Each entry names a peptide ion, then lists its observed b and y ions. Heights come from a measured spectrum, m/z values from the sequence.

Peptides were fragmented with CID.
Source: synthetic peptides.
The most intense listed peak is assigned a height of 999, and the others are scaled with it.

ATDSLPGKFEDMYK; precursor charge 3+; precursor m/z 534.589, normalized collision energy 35
173.092 <37> = b2
221.112 <1> = y3^2
278.625 <2> = y4^2
288.119 <9> = b3
310.176 <4> = y2
343.147 <2> = y5^2
375.151 <12> = b4
416.681 <10> = y6^2
441.217 <23> = y3
459.240 <5> = b9^2
480.728 <6> = y7^2
488.235 <48> = b5
509.239 <15> = y8^2
523.761 <14> = b10^2
556.244 <13> = y4
557.766 <248> = y9^2
581.275 <9> = b11^2
585.288 <2> = b6
614.308 <35> = y10^2
642.309 <3> = b7
657.824 <147> = y11^2
685.286 <10> = y5
715.337 <999> = y12^2
728.327 <8> = b13^2
765.861 <48> = y13^2
832.355 <13> = y6
917.473 <1> = b9
1017.471 <1> = y8
1114.524 <3> = y9
1161.542 <1> = b11
1292.583 <1> = b12

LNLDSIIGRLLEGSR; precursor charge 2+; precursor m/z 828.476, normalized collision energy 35
262.151 <2> = y2
319.172 <61> = y3
341.218 <17> = b3
415.746 <6> = y7^2
444.257 <12> = y8^2
448.215 <16> = y4
456.245 <17> = b4
543.277 <6> = b5
548.330 <10> = b10^2
557.341 <17> = y10^2
561.299 <19> = y5
600.857 <999> = y11^2
604.872 <5> = b11^2
656.361 <18> = b6
658.370 <17> = y12^2
669.393 <13> = b12^2
674.383 <38> = y6
697.904 <19> = b13^2
714.912 <31> = y13^2
741.420 <11> = b14^2
769.445 <12> = b7
771.934 <35> = y14^2
887.506 <7> = y8
982.568 <12> = b9
1000.590 <5> = y9
1095.652 <13> = b10
1113.674 <12> = y10
1200.706 <12> = y11
1208.736 <17> = b11
1315.733 <5> = y12
1337.779 <66> = b12
1394.800 <10> = b13
1428.817 <1> = y13
1481.832 <19> = b14

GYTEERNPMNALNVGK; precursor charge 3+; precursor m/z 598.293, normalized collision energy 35
204.134 <29> = y2
209.126 <10> = y4^2
221.092 <45> = b2
301.187 <8> = y6^2
303.203 <25> = y3
322.140 <57> = b3
358.208 <35> = y7^2
368.667 <10> = b6^2
417.246 <98> = y4
423.729 <15> = y8^2
425.688 <28> = b7^2
451.182 <44> = b4
472.255 <347> = y9^2
474.215 <93> = b8^2
529.277 <42> = y10^2
530.330 <434> = y5
539.735 <350> = b9^2
580.225 <382> = b5
601.367 <78> = y6
607.327 <81> = y11^2
632.275 <154> = b11^2
671.848 <289> = y12^2
688.817 <18> = b12^2
715.410 <999> = y7
736.326 <359> = b6
736.370 <359> = y13^2
745.838 <29> = b13^2
786.894 <851> = y14^2
795.372 <73> = b14^2
823.883 <53> = b15^2
846.450 <58> = y8
850.369 <128> = b7
868.425 <9> = y15^2
943.503 <55> = y9
947.422 <5> = b8
1057.546 <6> = y10
1078.462 <17> = b9
1192.505 <2> = b10
1376.626 <1> = b12

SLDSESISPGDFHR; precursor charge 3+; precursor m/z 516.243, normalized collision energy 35
175.119 <10> = y1
201.123 <75> = b2
230.127 <2> = y3^2
312.178 <2> = y2
316.150 <26> = b3
316.151 <26> = y5^2
364.677 <51> = y6^2
403.182 <13> = b4
408.193 <37> = y7^2
459.246 <9> = y3
464.735 <18> = y8^2
508.251 <82> = y9^2
532.225 <10> = b5
572.773 <26> = y10^2
574.273 <7> = y4
616.289 <148> = y11^2
619.257 <12> = b6
631.295 <6> = y5
673.802 <999> = y12^2
686.804 <8> = b13^2
728.347 <19> = y6
730.344 <16> = y13^2
732.341 <9> = b7
815.379 <13> = y7
819.373 <12> = b8
916.426 <2> = b9
928.464 <2> = y8
1015.496 <1> = y9

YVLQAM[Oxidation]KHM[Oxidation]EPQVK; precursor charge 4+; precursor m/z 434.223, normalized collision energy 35
147.113 <16> = y1
187.624 <1> = y3^2
236.150 <30> = y4^2
246.181 <15> = y2
263.139 <70> = b2
295.481 <1> = y7^3
300.671 <3> = y5^2
329.841 <3> = b8^3
338.180 <2> = y8^3
374.189 <17> = y6^2
374.240 <17> = y3
376.223 <9> = b3
378.853 <7> = b9^3
387.191 <9> = y9^3
421.867 <56> = b10^3
425.728 <64> = b7^2
442.718 <6> = y7^2
453.557 <20> = y11^3
454.218 <16> = b11^3
471.293 <30> = y4
491.251 <999> = y12^3
494.258 <9> = b8^2
496.904 <8> = b12^3
504.282 <4> = b4
524.274 <335> = y13^3
529.927 <10> = b13^3
575.319 <2> = b5
580.284 <16> = y9^2
600.335 <9> = y5
615.802 <84> = y10^2
632.297 <3> = b10^2
679.831 <16> = y11^2
680.823 <8> = b11^2
722.354 <4> = b6
736.373 <2> = y12^2
744.852 <6> = b12^2
747.371 <1> = y6
850.449 <1> = b7
884.429 <1> = y7

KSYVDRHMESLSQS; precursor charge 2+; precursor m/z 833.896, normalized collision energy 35
234.108 <1> = y2
321.140 <30> = y3
379.198 <7> = b3
434.225 <13> = y4
478.266 <27> = b4
509.250 <38> = b8^2
521.257 <44> = y5
573.772 <64> = b9^2
593.293 <167> = b5
617.288 <77> = b10^2
644.801 <34> = y11^2
650.299 <65> = y6
673.830 <337> = b11^2
717.346 <473> = b12^2
726.333 <95> = y12^2
749.394 <109> = b6
769.849 <225> = y13^2
781.340 <999> = y7
781.375 <999> = b13^2
886.453 <94> = b7
918.399 <79> = y8
1017.493 <177> = b8
1074.500 <291> = y9
1146.536 <333> = b9
1189.527 <202> = y10
1233.568 <44> = b10
1288.595 <41> = y11
1346.652 <147> = b11
1433.684 <38> = b12
1451.658 <28> = y12
1538.690 <36> = y13

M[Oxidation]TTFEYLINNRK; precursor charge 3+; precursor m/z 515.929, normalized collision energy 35
147.113 <3> = y1
209.132 <5> = y3^2
249.090 <95> = b2
266.154 <46> = y4^2
303.214 <10> = y2
322.696 <72> = y5^2
350.138 <11> = b3
379.238 <69> = y6^2
417.257 <26> = y3
497.206 <387> = b4
525.291 <243> = y8^2
531.300 <125> = y4
598.825 <567> = y9^2
626.249 <18> = b5
644.384 <130> = y5
649.349 <999> = y10^2
699.872 <263> = y11^2
700.337 <263> = b11^2
757.468 <16> = y6
789.312 <13> = b6
902.396 <13> = b7
920.531 <5> = y7
1015.480 <3> = b8
1049.574 <2> = y8
1243.566 <1> = b10

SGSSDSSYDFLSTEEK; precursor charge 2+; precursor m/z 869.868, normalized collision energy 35
276.155 <52> = y2
319.125 <13> = b4
405.198 <57> = y3
434.152 <114> = b5
484.732 <4> = y8^2
506.246 <245> = y4
521.184 <81> = b6
593.278 <999> = y5
608.216 <95> = b7
653.296 <3> = y11^2
706.362 <512> = y6
710.809 <10> = y12^2
754.325 <112> = y13^2
771.279 <135> = b8
797.841 <127> = y14^2
826.352 <28> = y15^2
853.430 <513> = y7
886.306 <168> = b9
968.457 <634> = y8
1033.375 <135> = b10
1131.520 <596> = y9
1146.459 <400> = b11
1218.552 <487> = y10
1233.491 <115> = b12
1305.584 <438> = y11
1334.538 <44> = b13
1420.611 <173> = y12
1463.581 <53> = b14
1507.643 <46> = y13
1592.623 <75> = b15
1594.676 <9> = y14

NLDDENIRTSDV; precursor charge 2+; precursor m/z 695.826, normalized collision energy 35
228.134 <15> = b2
233.113 <5> = y2
320.145 <8> = y3
343.161 <14> = b3
421.193 <15> = y4
458.188 <5> = b4
467.235 <999> = y8^2
536.257 <16> = b9^2
577.294 <135> = y5
582.262 <13> = y10^2
587.231 <16> = b5
637.286 <91> = b11^2
638.804 <24> = y11^2
690.378 <1> = y6
701.274 <1> = b6
804.421 <21> = y7
814.358 <33> = b7
933.464 <11> = y8
970.459 <20> = b8
1048.491 <16> = y9
1158.539 <8> = b10
1163.517 <65> = y10
1273.566 <3> = b11

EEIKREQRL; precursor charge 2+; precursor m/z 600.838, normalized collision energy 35
259.092 <23> = b2
288.203 <30> = y2
328.690 <10> = b5^2
351.206 <25> = y5^2
372.177 <13> = b3
415.254 <69> = y6^2
416.262 <686> = y3
457.241 <4> = b7^2
471.796 <796> = y7^2
500.271 <15> = b4
535.291 <999> = b8^2
536.317 <432> = y8^2
656.373 <80> = b5
701.405 <23> = y5
785.415 <564> = b6
829.500 <4> = y6
913.474 <25> = b7
942.584 <1> = y7

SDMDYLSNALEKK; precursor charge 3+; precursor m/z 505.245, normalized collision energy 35
147.113 <3> = y1
202.629 <2> = y3^2
203.066 <72> = b2
259.171 <1> = y4^2
275.208 <17> = y2
294.689 <2> = y5^2
334.107 <15> = b3
351.711 <4> = y6^2
395.227 <23> = y7^2
404.250 <4> = y3
449.134 <52> = b4
451.769 <32> = y8^2
517.334 <12> = y4
533.301 <128> = y9^2
588.372 <6> = y5
590.814 <274> = y10^2
612.197 <11> = b5
656.334 <999> = y11^2
684.311 <13> = b12^2
702.414 <3> = y6
713.848 <114> = y12^2
725.281 <7> = b6
789.446 <6> = y7
812.313 <2> = b7
902.531 <2> = y8
926.356 <1> = b8
997.393 <3> = b9
1065.594 <1> = y9
1180.621 <1> = y10
1239.520 <1> = b11

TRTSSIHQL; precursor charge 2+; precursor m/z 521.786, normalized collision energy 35
255.655 <1> = y4^2
258.156 <11> = b2
260.160 <63> = y2
267.138 <5> = b5^2
299.171 <1> = y5^2
323.680 <1> = b6^2
359.204 <3> = b3
392.209 <200> = b7^2
393.211 <43> = y7^2
397.219 <91> = y3
446.236 <9> = b4
456.238 <999> = b8^2
510.303 <7> = y4
533.268 <18> = b5
597.336 <6> = y5
646.352 <244> = b6
684.367 <6> = y6
783.411 <418> = b7
785.415 <29> = y7
911.469 <2> = b8
941.516 <1> = y8